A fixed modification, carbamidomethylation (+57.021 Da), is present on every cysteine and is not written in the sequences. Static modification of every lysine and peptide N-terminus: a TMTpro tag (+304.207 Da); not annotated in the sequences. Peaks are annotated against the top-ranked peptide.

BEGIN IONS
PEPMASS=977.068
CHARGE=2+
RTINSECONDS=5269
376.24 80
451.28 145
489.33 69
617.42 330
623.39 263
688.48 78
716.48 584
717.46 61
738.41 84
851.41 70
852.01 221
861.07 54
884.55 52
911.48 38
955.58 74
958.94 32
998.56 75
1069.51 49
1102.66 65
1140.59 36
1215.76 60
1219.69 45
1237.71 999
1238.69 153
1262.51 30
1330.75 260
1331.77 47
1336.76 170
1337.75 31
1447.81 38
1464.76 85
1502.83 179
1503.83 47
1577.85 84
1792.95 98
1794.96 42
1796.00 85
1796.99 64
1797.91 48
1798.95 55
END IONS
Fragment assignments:
  451.28 y1 +K
  623.39 y3 +GD
  738.41 y4 +D
  851.41 y5 +I
  998.56 y6 +F
  1069.51 y7 +A
  1140.59 y8 +A
  1237.71 y9 +P
  1336.76 y10 +V
  1464.76 y11 +Q
  1577.85 y12 +L
  376.24 b1 +A
  489.33 b2 +L
  617.42 b3 +Q
  716.48 b4 +V
  884.55 b6 +PA
  955.58 b7 +A
  1102.66 b8 +F
  1215.76 b9 +I
  1330.75 b10 +D
  1502.83 b12 +GD
  1219.69 y9-H2O
  1447.81 y11-NH3
  688.48 a4
  717.46 b4 isotope
  1238.69 y9 isotope
  1331.77 b10 isotope
  1337.75 y10 isotope
  1503.83 b12 isotope
Candidate: ALQVPAAFIDGDK (99%)
Modified residues: only the fixed ones
Elemental formula: C77[13C]14H147N17[15N]4O25
Cleavages seen: 11 of 12
Protein: Putative regulatory protein (KY5_2088c, A0A291Q6H1)
Location: 51-63
Taxon: Streptomyces formicae
Neutral mass: 1952.121 Da
Stretches of unproven order: G11-D12

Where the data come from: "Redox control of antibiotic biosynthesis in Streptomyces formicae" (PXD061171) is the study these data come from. The analysed material came from Streptomyces formicae. The sample: material: whole-cell biomass; medium: SFM agar; time: 5 days growth. Proteins were digested with trypsin. Instrument: Orbitrap Eclipse (fragmentation by CID). Fragment m/z values are accurate only to about 0.5.